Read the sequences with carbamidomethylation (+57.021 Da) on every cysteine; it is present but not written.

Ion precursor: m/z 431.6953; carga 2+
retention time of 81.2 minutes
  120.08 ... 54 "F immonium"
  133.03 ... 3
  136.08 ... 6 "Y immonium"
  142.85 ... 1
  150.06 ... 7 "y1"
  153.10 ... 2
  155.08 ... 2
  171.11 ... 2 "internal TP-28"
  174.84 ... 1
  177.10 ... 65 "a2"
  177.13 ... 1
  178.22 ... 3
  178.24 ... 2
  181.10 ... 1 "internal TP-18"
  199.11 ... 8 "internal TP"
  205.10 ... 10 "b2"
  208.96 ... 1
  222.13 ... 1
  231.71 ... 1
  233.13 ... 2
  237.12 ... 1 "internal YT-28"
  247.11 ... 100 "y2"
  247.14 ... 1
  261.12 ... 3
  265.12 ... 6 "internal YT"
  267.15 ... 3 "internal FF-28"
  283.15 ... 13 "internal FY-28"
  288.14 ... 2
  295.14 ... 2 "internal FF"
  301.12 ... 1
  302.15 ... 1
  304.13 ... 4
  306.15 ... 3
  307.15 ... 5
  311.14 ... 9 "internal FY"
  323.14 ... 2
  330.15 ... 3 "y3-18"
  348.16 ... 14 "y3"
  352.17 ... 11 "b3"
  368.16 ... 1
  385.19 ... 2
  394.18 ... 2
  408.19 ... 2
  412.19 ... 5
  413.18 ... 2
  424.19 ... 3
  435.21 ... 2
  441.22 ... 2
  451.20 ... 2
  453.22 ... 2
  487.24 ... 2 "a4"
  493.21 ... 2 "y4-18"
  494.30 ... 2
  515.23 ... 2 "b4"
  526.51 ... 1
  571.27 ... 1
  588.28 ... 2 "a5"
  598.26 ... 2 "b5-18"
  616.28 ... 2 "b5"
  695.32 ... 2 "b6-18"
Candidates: {"GFFYTPM": "90%"}
Elemental formula: C43H55N7O10S
Theoretical neutral mass: 861.3731 Da
Precursor mass error: +3.4 ppm
Matched intensity: 82%
Backbone bonds with an ion: 5 of 6
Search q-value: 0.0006
From protein: Insulin-2 (Ins2, P01326)
Neutral mass: 861.376 Da
Termini: one end was not made by the enzyme

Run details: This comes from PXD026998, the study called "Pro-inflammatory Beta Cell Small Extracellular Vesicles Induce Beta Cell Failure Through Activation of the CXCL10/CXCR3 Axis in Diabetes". The sample analysed here came from Mus musculus. The peptides result from digestion with trypsin. MS/MS on Orbitrap Fusion Lumos, fragmentation by HCD.